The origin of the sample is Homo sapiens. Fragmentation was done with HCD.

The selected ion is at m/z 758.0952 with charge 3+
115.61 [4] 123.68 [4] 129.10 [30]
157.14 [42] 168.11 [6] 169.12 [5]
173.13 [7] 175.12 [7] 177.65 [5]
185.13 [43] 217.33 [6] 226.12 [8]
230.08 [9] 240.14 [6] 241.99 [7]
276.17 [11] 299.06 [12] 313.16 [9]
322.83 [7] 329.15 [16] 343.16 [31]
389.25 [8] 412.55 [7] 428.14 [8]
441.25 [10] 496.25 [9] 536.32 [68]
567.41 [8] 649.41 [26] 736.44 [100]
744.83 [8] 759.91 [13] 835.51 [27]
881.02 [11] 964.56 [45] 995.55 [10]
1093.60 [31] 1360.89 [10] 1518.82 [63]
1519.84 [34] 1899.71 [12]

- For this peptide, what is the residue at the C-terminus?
  Arginine (R)

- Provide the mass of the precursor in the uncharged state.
  2271.264 Da, where the mass equals 3 times (m/z − 1.00728).

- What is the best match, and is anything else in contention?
  LAVNDLKPQSLEEVSLFLTR (firm)

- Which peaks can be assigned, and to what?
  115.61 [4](none) 123.68 [4](none) 129.10 [30](none)
157.14 [42](a2) 168.11 [6](none) 169.12 [5](none)
173.13 [7](none) 175.12 [7](y1) 177.65 [5](none)
185.13 [43](b2) 217.33 [6](none) 226.12 [8](int. PQ)
230.08 [9](int. ND) 240.14 [6](none) 241.99 [7](none)
276.17 [11](y2) 299.06 [12](none) 313.16 [9](none)
322.83 [7](none) 329.15 [16](int. VND) 343.16 [31](int. NDL)
389.25 [8](y3) 412.55 [7](none) 428.14 [8](none)
441.25 [10](none) 496.25 [9](b5-NH3) 536.32 [68](y4)
567.41 [8](none) 649.41 [26](y5) 736.44 [100](y6)
744.83 [8](none) 759.91 [13](y13 2+) 835.51 [27](y7)
881.02 [11](none) 964.56 [45](y8) 995.55 [10](none)
1093.60 [31](y9) 1360.89 [10](none) 1518.82 [63](y13)
1519.84 [34](none) 1899.71 [12](none)

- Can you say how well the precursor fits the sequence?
  The m/z should be 758.0898 in theory, so the error is +7.2 ppm.